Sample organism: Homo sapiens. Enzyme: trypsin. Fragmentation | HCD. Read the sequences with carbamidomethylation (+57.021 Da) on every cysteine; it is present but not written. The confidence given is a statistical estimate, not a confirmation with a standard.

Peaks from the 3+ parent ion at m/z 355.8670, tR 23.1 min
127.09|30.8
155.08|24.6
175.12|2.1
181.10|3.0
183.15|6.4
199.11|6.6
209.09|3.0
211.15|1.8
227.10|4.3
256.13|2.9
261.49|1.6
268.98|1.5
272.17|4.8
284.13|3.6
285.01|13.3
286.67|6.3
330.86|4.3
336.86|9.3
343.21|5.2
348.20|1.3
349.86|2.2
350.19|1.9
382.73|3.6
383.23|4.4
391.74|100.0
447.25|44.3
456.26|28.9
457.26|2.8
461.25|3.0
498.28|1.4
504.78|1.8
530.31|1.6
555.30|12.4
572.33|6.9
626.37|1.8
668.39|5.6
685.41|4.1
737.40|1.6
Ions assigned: {"a2": 127.09, "b2": 155.08, "y1": 175.12, "int PL-CO": 183.15, "int PE-CO": 199.11, "int PE-H2O": 209.09, "int PL": 211.15, "int PE": 227.10, "a3": 256.13, "y7³⁺": 261.49, "y2": 272.17, "b3": 284.13, "y5²⁺": 286.67, "y9³⁺": 336.86, "y6²⁺": 343.21, "prec-H2O³⁺": 349.86, "prec-NH3³⁺": 350.19, "y7-H2O²⁺": 382.73, "y7-NH3²⁺": 383.23, "y7²⁺": 391.74, "y8-H2O²⁺": 447.25, "y8²⁺": 456.26, "y4-NH3": 498.28, "y9²⁺": 504.78, "y5-NH3": 555.30, "y5": 572.33, "y6-NH3": 668.39, "y6": 685.41}
Match: GPEPLGSRPR - 0.99
Molecular formula: C45H76N16O14
Monoisotopic mass: 1064.5727 Da
Precursor error: +6.1 ppm
Explained intensity: 91%
Backbone bonds with an ion: 7 of 9
Protein's organism: Homo sapiens
Precursor neutral mass: 1064.579 Da
Residues the ladder does not order: G6-R8